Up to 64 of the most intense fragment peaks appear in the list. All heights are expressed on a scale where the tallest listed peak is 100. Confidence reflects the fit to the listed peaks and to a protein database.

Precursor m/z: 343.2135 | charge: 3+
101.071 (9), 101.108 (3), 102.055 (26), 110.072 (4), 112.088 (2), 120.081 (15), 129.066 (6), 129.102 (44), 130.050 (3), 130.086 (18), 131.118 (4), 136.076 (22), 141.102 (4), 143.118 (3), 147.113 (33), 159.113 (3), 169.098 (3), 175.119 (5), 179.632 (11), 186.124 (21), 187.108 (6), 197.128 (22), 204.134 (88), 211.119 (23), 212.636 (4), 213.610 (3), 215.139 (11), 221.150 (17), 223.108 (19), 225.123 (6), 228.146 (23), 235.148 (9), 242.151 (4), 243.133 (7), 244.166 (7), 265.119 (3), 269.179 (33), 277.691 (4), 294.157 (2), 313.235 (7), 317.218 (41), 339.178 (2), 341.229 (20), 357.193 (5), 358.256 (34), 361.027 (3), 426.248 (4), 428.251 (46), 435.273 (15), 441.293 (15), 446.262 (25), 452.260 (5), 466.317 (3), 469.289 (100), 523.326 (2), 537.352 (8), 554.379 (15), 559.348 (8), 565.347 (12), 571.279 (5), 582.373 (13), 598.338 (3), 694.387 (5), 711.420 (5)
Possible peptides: {"ARLQIEIGK": "confident, 99%"}
Modifications: none | Precursor error: +0.1 ppm | Intensity explained: 70% | Bond coverage: 7 of 8 | Source protein: Lamin-B2 (Lmnb2, P21619) | Residues: 93-101 | Neutral mass: 1026.619 Da | Residues the ladder does not order: A1-R2
Peak identities: y1 = 147.113, y2 = 204.134, y3 = 317.218, y3^2 = 159.113, y4 = 446.262, y5 = 559.348, b2 = 228.146, b3 = 341.229, b4 = 469.289, b4^2 = 235.148, b5 = 582.373, b6 = 711.420, y1-H2O = 129.102, y1-NH3 = 130.086, y2-H2O = 186.124, y2-NH3 = 187.108, y4-H2O = 428.251, b2-NH3 = 211.119, b4-NH3 = 452.260, b5-NH3 = 565.347, b6-NH3 = 694.387, a3 = 313.235, a4 = 441.293, a5 = 554.379, internal IE-CO = 215.139, internal IE-H2O = 225.123, internal LQ = 242.151, internal IE = 243.133, immonium Q = 101.071, immonium K = 101.108, immonium E = 102.055, immonium R-NH3 = 112.088

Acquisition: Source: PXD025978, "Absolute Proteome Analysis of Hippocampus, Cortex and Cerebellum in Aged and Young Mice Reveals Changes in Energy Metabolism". Sample species: Mus musculus. Sample details: strain: C57BL/10J; extract: SDS lysate, MED FASP LysC and trypsin digest. The digest was prepared with trypsin. The measurements used Q Exactive HF as the mass spectrometer and HCD for fragmentation.